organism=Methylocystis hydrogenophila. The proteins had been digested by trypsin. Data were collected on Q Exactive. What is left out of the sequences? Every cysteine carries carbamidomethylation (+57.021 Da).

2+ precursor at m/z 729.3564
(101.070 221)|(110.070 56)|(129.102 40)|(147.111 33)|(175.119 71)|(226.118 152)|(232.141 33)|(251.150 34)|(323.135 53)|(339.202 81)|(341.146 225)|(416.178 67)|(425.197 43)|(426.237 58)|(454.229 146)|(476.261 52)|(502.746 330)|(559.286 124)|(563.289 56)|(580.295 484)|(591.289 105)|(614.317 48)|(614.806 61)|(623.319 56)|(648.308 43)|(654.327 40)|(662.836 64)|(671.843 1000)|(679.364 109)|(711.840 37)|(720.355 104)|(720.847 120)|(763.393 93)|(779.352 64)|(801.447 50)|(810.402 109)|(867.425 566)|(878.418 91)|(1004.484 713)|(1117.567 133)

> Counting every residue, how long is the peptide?
It has 14 residues.

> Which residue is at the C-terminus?
Arginine, i.e. R.

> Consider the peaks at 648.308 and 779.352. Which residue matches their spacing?
The gap comes to 131.044. The residue that fits is methionine (M), residue mass 131.040.

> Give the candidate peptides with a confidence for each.
DPQIHGMVPGGHGR
Conf.: 0.99
Close rivals: none found

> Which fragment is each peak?
y13 2+ 671.843, y10 1004.484, y9 867.425, y6 580.295, y10 2+ 502.746, b3 341.146, immonium Q 101.070, internal PQ 226.118, b4 454.229, y11 1117.567, y11 2+ 559.286, precursor-NH3 2+ 720.847, y7 679.364, y8 810.402, b5 591.289, precursor-H2O 2+ 720.355, b8 878.418, internal PQI 339.202, y1 175.119, b7 779.352, y12-NH3 2+ 614.806, a4 426.237, immonium H 110.070, y12 2+ 623.319, b3-H2O 323.135, internal PQIH 476.261, b6 648.308, internal HGMV 425.197, internal IH 251.150, y2 232.141

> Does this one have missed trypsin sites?
It has none.